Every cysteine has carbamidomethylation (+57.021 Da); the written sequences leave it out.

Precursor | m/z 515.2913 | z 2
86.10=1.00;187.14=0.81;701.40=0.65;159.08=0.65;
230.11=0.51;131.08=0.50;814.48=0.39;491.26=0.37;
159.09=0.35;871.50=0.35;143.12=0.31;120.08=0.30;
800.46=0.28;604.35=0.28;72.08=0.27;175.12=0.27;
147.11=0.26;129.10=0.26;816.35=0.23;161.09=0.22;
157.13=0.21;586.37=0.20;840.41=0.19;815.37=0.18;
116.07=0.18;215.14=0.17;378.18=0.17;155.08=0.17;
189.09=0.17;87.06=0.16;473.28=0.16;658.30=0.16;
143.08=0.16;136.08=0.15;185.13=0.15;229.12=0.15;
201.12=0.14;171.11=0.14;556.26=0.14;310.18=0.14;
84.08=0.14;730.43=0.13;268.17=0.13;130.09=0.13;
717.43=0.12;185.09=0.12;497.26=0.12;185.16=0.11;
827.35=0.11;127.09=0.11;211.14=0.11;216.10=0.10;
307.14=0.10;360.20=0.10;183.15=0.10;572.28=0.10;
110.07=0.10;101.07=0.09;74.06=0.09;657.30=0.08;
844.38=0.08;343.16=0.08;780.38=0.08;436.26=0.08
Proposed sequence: SAAVDLINAR (90%)
Modifications: none
Molecular formula: C43H76N14O15
Theoretical neutral mass: 1028.5615 Da
Precursor mass error: +6.4 ppm
Cleavages seen: 7 of 9
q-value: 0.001
Annotated peaks:
72.08: imm. V
86.10: imm. L/I
87.06: imm. N
131.08: a2
159.08: b2
175.12: y1
230.11: b3
360.20: y3
436.26: y8(2+)
473.28: y4
586.37: y5
701.40: y6
800.46: y7
871.50: y8
Probable co-eluting peptide: SAGPLIIACK (2+, m/z 515.29): y1 147.11, b3 216.10, y2 307.14, y3 378.18, y4 491.26, y5 604.35, y6 717.43, y7 814.48

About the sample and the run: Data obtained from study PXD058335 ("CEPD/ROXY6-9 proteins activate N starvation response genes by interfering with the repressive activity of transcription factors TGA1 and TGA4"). This one is from Arabidopsis thaliana. Sample conditions: strain: Col-0; material: root; treatment: biotin 150 µM, 1 h; extract: streptavidin pull-down of biotinylated proteins. The proteins had been digested by trypsin. MS instrument: Q Exactive HF. Fragment peaks have been charge-reduced to 1+ wherever their charge could be determined.